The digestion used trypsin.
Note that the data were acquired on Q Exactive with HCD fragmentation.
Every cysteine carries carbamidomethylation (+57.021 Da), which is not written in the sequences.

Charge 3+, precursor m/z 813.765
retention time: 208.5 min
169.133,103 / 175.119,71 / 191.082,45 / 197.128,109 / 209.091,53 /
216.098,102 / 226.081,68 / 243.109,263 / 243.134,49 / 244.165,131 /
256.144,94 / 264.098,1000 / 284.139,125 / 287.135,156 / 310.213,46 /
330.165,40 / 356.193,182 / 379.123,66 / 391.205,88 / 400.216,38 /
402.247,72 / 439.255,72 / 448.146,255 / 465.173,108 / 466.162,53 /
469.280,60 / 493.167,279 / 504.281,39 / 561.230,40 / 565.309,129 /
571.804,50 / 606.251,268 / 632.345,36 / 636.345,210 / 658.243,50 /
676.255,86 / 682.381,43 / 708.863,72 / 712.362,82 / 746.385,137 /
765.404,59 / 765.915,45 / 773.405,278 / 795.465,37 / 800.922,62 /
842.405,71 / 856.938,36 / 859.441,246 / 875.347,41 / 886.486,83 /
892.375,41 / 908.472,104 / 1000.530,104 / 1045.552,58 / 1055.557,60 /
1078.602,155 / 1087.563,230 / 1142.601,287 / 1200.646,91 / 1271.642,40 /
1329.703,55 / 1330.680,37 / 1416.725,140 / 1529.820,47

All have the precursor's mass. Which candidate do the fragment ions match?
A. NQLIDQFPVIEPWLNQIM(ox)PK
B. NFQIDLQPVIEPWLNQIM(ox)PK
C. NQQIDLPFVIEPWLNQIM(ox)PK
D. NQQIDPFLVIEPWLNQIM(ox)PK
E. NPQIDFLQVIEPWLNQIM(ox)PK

A = NQLIDQFPVIEPWLNQIM(ox)PK. Ion matches (b and y): 15 for A, 11 for B, 12 for C, 11 for D and 10 for E.

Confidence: very high, 99%
Fragment annotation:
mz,ion
1142.601,y9
243.109,b2
859.441,b7
356.193,b3
1078.602,y9-CH4SO
746.385,y6
244.165,y2
391.205,y3
712.362,b6
439.255,internal PVIE
842.405,b7-NH3
226.081,b2-NH3
1055.557,b9
469.280,b4
1045.552,y8
571.804,y9(2+)
310.213,internal PVI
1271.642,y10
504.281,y4
632.345,y5